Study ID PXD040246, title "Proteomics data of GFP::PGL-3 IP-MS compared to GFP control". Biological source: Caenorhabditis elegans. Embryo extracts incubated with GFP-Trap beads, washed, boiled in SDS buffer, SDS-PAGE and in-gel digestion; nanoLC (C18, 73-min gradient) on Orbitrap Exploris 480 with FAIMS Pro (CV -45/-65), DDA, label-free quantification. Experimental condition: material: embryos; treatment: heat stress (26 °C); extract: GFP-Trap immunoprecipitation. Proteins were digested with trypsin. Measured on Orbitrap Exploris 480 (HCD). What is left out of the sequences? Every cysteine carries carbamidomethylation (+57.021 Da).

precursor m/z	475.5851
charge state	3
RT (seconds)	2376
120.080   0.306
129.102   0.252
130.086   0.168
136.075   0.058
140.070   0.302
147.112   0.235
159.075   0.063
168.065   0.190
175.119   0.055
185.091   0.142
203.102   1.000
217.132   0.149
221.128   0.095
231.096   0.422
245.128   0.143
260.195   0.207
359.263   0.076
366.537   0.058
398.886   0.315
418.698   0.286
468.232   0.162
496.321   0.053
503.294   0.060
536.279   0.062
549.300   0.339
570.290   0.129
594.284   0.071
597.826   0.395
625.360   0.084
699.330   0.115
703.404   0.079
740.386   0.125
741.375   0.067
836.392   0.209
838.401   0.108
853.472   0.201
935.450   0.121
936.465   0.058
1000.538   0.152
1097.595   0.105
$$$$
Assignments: 147.112: y1+, 260.195: y2+, 359.263: y3+, 496.321: y4+, 625.360: y5+, 740.386: y6+, 853.472: y7+, 1000.538: y8+, 1097.595: y9+, 549.300: y9++, 366.537: y9+++, 597.826: y10++, 398.886: y10+++, 231.096: b2+, 129.102: y1-H2O+, 130.086: y1-NH3+, 203.102: a2+, 217.132: int PF-CO, 245.128: int PF, 570.290: int PPFLD, 699.330: int PPFLDE, 120.080: Imm-F
Candidates, best first: {"TEPPFLDEHVIK": "99%"}
Molecular formula: C66H101N15O20 | Monoisotopic mass: 1423.7347 Da | Precursor error: -0.9 ppm | Cleavages seen: 10 of 11 | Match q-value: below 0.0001 | Protein match: Tubulin-specific chaperone D (tbcd-1, Q19493) | Residues: 881-892 | Organism: Caenorhabditis elegans